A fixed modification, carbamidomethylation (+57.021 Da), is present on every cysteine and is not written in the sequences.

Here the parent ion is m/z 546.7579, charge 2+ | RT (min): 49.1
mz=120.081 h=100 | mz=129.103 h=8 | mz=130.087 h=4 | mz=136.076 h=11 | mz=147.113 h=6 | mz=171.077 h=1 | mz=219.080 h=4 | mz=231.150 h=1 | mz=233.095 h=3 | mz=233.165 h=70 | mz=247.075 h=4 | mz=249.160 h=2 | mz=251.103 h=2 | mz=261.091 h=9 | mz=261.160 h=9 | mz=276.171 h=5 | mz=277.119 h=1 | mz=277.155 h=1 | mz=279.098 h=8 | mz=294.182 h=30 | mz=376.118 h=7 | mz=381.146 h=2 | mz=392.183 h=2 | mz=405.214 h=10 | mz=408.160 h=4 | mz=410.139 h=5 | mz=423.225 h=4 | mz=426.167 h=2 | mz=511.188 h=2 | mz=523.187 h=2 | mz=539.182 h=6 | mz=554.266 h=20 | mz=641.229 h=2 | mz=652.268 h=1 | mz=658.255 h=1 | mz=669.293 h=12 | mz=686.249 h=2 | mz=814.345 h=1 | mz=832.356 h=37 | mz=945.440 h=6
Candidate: FLYDMEFK
Reliability: confident, 99%
PTMs: none
Share of listed intensity explained: 96%
Cleavages seen: 7 of 7
Organism: Homo sapiens
Precursor neutral mass: 1091.501 Da
Residues whose order the peaks leave open: none
Matched peaks: y1 +K at 147.11; y2 +F at 294.18; y3 +E at 423.23; y4 +M at 554.27; y5 +D at 669.29; y6 +Y at 832.36; y7 +L at 945.44; b2 +FL at 261.16; y1-H2O at 129.10; y1-NH3 at 130.09; y2-H2O at 276.17; y2-NH3 at 277.16; y3-H2O at 405.21; y6-H2O at 814.35; a2 at 233.17; internal-DM-CO at 219.08; internal-ME-CO at 233.10; internal-DM at 247.08; internal-YD-CO at 251.10; internal-ME at 261.09; internal-EF at 277.12; internal-YD at 279.10; internal-DME at 376.12; internal-LYD at 392.18; internal-MEF at 408.16; internal-YDM at 410.14; internal-DMEF at 523.19; internal-YDME at 539.18; imm(F) at 120.08; imm(Y) at 136.08

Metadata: Sample origin: Homo sapiens. Fragmentation method: HCD.